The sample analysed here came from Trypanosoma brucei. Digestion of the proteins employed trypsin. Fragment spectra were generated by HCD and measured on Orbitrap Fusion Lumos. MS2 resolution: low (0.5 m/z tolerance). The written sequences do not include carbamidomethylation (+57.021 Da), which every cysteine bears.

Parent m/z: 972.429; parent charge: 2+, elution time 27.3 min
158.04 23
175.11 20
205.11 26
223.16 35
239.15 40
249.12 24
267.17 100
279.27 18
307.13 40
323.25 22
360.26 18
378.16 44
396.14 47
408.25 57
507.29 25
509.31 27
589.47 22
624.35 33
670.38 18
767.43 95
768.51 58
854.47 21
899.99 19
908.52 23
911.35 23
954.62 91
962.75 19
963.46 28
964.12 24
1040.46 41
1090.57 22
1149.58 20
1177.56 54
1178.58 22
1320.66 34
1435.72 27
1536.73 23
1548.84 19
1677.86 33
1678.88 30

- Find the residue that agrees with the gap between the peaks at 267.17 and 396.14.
  Taking the difference yields 128.97, in agreement with glutamate (E), residue mass 129.04.

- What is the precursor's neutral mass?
  1942.843 Da, where the mass equals 2 times (m/z − 1.00728).

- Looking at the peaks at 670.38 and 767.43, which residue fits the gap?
  The observed gap, 97.05, agrees with the residue mass of proline (P), 97.05.

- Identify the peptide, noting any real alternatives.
  HEEIDTEGEHPYVTCK (very high, 99%)

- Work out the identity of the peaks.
  239.15 a2
249.12 b2-H2O
267.17 b2
307.13 y2
378.16 b3-H2O
396.14 b3
408.25 y3
507.29 y4
509.31 b4
589.47 b10^2+
624.35 b5
670.38 y5
767.43 y6
768.51 y6 13C
854.47 b7
911.35 b8
963.46 parent-H2O^2+
1040.46 b9
1090.57 y9
1149.58 a10
1177.56 b10
1178.58 b10 13C
1320.66 y11
1435.72 y12
1536.73 b13
1548.84 y13
1677.86 y14
1678.88 y14 13C

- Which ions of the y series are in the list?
  y2, y3, y4, y5, y6, y9, y11, y12, y13 and y14.

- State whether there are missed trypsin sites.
  No, none.

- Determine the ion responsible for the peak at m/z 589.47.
  It is b10^2+ at m/z 589.47: the first 10 residues (HEEIDTEGEH), charge 2+.

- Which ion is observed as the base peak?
  m/z 267.17 is assigned as b2, that is, the first 2 residues (HE), charge 1+.